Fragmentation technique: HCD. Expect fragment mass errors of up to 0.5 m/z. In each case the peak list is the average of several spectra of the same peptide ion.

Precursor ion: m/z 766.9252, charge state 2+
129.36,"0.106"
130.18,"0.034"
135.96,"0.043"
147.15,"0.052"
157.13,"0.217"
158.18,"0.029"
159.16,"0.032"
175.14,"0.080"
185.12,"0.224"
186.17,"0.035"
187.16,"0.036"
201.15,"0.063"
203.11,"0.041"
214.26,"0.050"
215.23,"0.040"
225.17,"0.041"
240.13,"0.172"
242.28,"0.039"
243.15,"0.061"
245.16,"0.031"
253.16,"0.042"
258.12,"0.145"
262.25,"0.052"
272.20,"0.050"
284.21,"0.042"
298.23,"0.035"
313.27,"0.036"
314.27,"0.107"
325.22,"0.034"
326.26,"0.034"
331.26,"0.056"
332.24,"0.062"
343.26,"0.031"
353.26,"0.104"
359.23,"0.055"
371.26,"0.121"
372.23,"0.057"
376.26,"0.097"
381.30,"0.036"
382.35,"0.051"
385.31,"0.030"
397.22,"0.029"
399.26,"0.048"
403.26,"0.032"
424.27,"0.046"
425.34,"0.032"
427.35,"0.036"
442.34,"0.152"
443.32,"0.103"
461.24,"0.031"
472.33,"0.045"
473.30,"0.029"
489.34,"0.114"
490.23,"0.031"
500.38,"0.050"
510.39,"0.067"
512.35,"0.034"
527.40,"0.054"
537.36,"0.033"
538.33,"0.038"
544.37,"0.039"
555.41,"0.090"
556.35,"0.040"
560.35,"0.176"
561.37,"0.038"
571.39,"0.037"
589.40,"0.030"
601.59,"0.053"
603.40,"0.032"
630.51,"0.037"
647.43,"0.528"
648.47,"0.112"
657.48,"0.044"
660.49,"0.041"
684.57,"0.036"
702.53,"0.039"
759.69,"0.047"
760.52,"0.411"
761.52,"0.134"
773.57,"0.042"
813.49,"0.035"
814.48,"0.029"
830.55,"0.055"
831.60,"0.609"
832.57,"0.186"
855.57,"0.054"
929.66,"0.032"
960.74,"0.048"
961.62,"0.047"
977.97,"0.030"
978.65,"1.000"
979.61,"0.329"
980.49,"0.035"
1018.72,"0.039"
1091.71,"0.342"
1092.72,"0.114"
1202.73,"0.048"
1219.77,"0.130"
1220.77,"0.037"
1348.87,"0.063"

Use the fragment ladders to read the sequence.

With m/z 766.9252 and charge 2+, the precursor has a neutral mass of 1531.836 Da.

Take water plus a proton (19.018) as the start and read the y series from the C-terminus:
y1 175.14: +156.12 = R
y2 262.25: +87.11 = S
y3 376.26: +114.01 = N
y4 489.34: +113.08 = L/I
y5 560.35: +71.01 = A
y6 647.43: +87.08 = S
y7 760.52: +113.09 = L/I
y8 831.60: +71.08 = A
y9 978.65: +147.05 = F
y10 1091.71: +113.06 = L/I
y11 1219.77: +128.06 = K/Q
y12 1348.87: +129.10 = E
Final y -> MH+: 183.97 = a gap that may be A + L/I, or P + S (this step gives no order)

b series (read from the N-terminus; start 1.007, a proton):
b2 185.12: +184.11 = a gap that may be A + L/I, or P + S (this step gives no order)
b3 314.27: +129.15 = E
b4 442.34: +128.07 = K/Q
b5 555.41: +113.07 = L/I
b6 702.53: +147.12 = F
b7 773.57: +71.04 = A

That gives [184.11]E(K/Q)LFALSALNSR; these steps do not settle the rest. L stands for leucine or isoleucine, which have the same mass.

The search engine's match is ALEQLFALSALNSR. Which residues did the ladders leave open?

Gap 184.11 -> AL (184.121)
Total: 1531.836 Da calculated, 1531.836 Da from the precursor.

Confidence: confident, 99%
Identified fragments: 978.65 y9 | 831.60 y8 | 647.43 y6 | 760.52 y7 | 1091.71 y10 | 979.61 y9 isotope | 185.12 b2 | 157.13 a2 or y1-H2O | 832.57 y8 isotope | 560.35 y5 | 442.34 b4 | 761.52 y7 isotope | 1219.77 y11 | 489.34 y4 | 1092.72 y10 isotope | 648.47 y6 isotope | 314.27 b3 | 376.26 y3 | 555.41 b5 | 175.14 y1 | 1348.87 y12 | 359.23 y3-NH3 | 527.40 a5 | 262.25 y2 | 1202.73 y11-NH3 | 424.27 b4-H2O | 472.33 y4-NH3 | 773.57 b7 | 556.35 b5 isotope | 702.53 b6 | 538.33 b5-NH3 | 561.37 y5 isotope | 1220.77 y11 isotope | 813.49 y8-H2O | 537.36 b5-H2O | 490.23 y4 isotope